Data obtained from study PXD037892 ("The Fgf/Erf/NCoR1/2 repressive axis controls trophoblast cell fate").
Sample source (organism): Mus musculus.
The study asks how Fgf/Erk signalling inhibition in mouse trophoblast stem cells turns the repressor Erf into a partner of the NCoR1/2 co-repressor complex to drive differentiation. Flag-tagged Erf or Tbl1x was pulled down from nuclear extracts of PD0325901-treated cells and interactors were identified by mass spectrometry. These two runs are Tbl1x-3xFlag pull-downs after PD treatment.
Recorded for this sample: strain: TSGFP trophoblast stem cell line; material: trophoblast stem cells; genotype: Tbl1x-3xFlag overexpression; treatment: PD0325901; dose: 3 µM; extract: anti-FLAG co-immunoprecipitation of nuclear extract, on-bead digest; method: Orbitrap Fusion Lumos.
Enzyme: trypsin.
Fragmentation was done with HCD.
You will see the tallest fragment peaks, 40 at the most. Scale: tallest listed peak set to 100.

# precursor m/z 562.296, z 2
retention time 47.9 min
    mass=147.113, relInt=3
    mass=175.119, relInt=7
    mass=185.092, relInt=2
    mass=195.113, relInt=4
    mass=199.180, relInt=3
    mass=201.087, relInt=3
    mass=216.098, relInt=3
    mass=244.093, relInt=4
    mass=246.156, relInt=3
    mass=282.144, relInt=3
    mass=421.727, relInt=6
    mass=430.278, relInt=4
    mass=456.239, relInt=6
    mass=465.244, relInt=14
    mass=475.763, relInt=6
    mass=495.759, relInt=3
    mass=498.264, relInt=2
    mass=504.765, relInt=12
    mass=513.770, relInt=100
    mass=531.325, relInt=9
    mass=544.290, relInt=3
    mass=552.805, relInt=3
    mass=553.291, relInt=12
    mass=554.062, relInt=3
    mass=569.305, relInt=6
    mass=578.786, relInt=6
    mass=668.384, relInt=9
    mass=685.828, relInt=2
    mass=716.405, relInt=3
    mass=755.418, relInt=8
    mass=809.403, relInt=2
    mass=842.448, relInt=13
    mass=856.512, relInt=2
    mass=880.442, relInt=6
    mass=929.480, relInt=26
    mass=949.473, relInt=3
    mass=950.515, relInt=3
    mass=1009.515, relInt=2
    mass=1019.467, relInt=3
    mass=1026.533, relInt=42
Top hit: PPSSSHTAIAR (prob. 0.99)
Intensity explained: 81%
Cleavages seen: 9 of 10
Protein match: Nuclear receptor corepressor 2 (Ncor2, Q9WU42)
Taxon: Mus musculus
Observed mass: 1122.577 Da
Fragment assignments: 175.119 -> y1 | 185.092 -> int. PS | 195.113 -> b2 | 246.156 -> y2 | 282.144 -> b3 | 421.727 -> y8++ | 430.278 -> y4 | 456.239 -> y9-H2O++ | 465.244 -> y9++ | 504.765 -> y10-H2O++ | 513.770 -> y10++ | 531.325 -> y5 | 553.291 -> parent-H2O++ | 668.384 -> y6 | 755.418 -> y7 | 842.448 -> y8 | 929.480 -> y9 | 949.473 -> b10 | 1009.515 -> y10-NH3 | 1026.533 -> y10